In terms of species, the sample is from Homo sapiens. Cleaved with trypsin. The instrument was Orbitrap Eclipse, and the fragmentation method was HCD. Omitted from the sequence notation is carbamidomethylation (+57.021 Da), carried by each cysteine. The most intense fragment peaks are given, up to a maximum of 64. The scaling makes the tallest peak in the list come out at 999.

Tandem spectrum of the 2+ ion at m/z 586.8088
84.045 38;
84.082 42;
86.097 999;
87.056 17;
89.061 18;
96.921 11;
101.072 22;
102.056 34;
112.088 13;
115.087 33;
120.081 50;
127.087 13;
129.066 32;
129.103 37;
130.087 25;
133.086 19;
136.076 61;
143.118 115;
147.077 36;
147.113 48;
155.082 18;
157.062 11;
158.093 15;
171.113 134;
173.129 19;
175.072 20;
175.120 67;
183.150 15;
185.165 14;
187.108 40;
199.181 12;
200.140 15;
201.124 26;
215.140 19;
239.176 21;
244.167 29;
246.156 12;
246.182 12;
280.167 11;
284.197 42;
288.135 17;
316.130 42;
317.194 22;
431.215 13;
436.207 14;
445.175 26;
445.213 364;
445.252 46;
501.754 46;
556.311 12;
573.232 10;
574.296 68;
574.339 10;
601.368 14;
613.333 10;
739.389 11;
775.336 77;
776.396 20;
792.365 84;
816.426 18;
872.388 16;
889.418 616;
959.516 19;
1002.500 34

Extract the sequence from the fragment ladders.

The precursor appears at m/z 586.8088 with charge 2+; its neutral mass is 1171.603 Da.

Here is the y series, read from the C-terminus and starting from water plus a proton (19.018):
y1 175.120: +156.102 = R
y2 246.156: +71.036 = A
y3 317.194: +71.038 = A
y4 445.252: +128.058 = Q
y5 574.296: +129.044 = E
y 792.365: +218.069 = a mass that would fit A + M(+15.99), or M + S
y 889.418: +97.053 = P
y 1002.500: +113.082 = L/I
Intact peptide (MH+) less the final y ion: 170.11 = a mass that would fit A + V, or G + L/I

b ladder, read from the N-terminal end, beginning with a proton (1.007):
b2 171.113: +170.106 = a mass that would fit A + V, or G + L/I
b3 284.197: +113.084 = L/I

Result: [170.106]LP[218.069]EQAAR, incomplete where a mass is shown. I and L are not distinguished.

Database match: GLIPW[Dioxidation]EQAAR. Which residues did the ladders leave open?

The gap of 170.106 is GL, calculated 170.106.
The gap of 218.069 is W[Dioxidation], calculated 218.069.
Its calculated mass is 1171.599 Da, and the precursor gives 1171.603.

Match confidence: fairly high
Explained peaks: 86.097 -> immonium L/I; 889.418 -> y7; 445.213 -> y7^2+; 171.113 -> b2; 143.118 -> a2; 792.365 -> y6; 775.336 -> y6-NH3; 574.296 -> y5; 175.120 -> y1; 501.754 -> y8^2+; 445.252 -> y4; 316.130 -> internal PW[Dioxidation]; 284.197 -> b3; 84.045 -> immonium E-H2O; 1002.500 -> y8; 102.056 -> immonium E; 445.175 -> internal PW[Dioxidation]E; 317.194 -> y3; 101.072 -> immonium Q; 288.135 -> internal PW[Dioxidation]-CO; 872.388 -> y7-NH3; 158.093 -> y1-NH3; 436.207 -> y7-H2O^2+; 112.088 -> immonium R-NH3; 246.156 -> y2; 573.232 -> internal PW[Dioxidation]EQ